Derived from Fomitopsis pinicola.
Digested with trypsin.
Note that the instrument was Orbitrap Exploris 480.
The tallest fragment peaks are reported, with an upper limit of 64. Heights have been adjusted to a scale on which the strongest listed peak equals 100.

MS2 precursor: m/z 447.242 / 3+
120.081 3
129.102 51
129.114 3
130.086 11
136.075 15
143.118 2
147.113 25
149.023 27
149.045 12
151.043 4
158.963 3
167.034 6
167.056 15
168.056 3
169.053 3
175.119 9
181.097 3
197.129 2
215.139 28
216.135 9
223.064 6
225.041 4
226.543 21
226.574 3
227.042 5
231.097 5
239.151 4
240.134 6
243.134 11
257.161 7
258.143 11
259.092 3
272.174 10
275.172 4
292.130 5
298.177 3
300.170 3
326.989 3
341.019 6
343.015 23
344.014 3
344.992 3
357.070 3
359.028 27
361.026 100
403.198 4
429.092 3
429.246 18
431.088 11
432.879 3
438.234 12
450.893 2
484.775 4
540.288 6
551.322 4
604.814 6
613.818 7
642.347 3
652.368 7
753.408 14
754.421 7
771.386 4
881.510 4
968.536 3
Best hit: LEESKTTIYQK [99%]
Modified residues: none
Monoisotopic mass: 1338.7031 Da
Intensity explained: 37%
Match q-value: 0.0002
Neutral mass: 1338.704 Da
Interpreted peaks:
120.081 3 n/a
129.102 51 y1-H2O
129.114 3 n/a
130.086 11 y1-NH3
136.075 15 imm(Y)
143.118 2 n/a
147.113 25 y1
149.023 27 n/a
149.045 12 n/a
151.043 4 n/a
158.963 3 n/a
167.034 6 n/a
167.056 15 n/a
168.056 3 n/a
169.053 3 n/a
175.119 9 n/a
181.097 3 n/a
197.129 2 n/a
215.139 28 a2
216.135 9 n/a
223.064 6 n/a
225.041 4 n/a
226.543 21 n/a
226.574 3 n/a
227.042 5 n/a
231.097 5 n/a
239.151 4 n/a
240.134 6 n/a
243.134 11 b2
257.161 7 y2-H2O
258.143 11 y2-NH3
259.092 3 n/a
272.174 10 n/a
275.172 4 y2
292.130 5 n/a
298.177 3 n/a
300.170 3 n/a
326.989 3 n/a
341.019 6 n/a
343.015 23 n/a
344.014 3 n/a
344.992 3 n/a
357.070 3 n/a
359.028 27 n/a
361.026 100 n/a
403.198 4 n/a
429.092 3 n/a
429.246 18 n/a
431.088 11 n/a
432.879 3 n/a
438.234 12 y3
450.893 2 n/a
484.775 4 y8²⁺
540.288 6 y9-H2O²⁺
551.322 4 y4
604.814 6 y10-H2O²⁺
613.818 7 y10²⁺
642.347 3 n/a
652.368 7 y5
753.408 14 y6
754.421 7 n/a
771.386 4 b7-H2O
881.510 4 y7
968.536 3 y8